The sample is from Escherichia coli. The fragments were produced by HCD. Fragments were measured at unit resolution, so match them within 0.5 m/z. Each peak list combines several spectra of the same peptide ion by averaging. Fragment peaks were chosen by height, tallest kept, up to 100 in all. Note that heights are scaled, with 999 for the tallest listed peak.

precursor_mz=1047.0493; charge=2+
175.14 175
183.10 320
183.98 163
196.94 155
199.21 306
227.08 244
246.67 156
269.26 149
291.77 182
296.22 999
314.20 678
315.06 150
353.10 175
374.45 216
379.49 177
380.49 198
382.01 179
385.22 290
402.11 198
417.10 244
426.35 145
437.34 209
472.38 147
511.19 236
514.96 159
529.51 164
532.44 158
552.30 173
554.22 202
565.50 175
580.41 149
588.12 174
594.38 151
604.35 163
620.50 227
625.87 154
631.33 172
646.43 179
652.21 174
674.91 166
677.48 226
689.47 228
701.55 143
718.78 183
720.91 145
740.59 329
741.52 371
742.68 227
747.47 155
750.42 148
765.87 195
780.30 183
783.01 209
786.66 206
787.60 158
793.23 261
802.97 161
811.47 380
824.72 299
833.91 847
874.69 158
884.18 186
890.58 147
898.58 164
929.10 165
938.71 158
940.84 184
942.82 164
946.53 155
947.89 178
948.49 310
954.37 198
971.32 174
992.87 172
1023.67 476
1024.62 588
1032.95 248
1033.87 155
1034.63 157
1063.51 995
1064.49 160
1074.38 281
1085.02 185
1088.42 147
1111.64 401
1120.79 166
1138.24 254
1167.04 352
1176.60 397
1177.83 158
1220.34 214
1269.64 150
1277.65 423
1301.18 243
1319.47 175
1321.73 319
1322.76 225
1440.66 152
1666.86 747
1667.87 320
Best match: LSIIPEYTLN(deam)STLSWQAR
Confidence: 0.99
PTMs: deamidation on N10
Molecular formula: C95H149N23O30
Calculated mass: 2092.0841 Da
Source protein: Ferrienterobactin receptor (fepA, P05825)
Position in protein: 621-638
Organism: Escherichia coli
Stretches of unproven order: L1-I3, P5-E6, S11-A17
Matched peaks: 175.14 [y(1)] | 183.10 [b(2)-18] | 296.22 [b(3)-18] | 314.20 [b(3)] | 532.44 [y(9)^2] | 720.91 [y(12)^2] | 833.91 [y(14)^2] | 890.58 [y(15)^2] | 948.49 [y(8)] | 1063.51 [y(9)] | 1064.49 [y(9) iso1] | 1176.60 [y(10)] | 1277.65 [y(11)] | 1440.66 [y(12)] | 1666.86 [y(14)] | 1667.87 [y(14) iso1]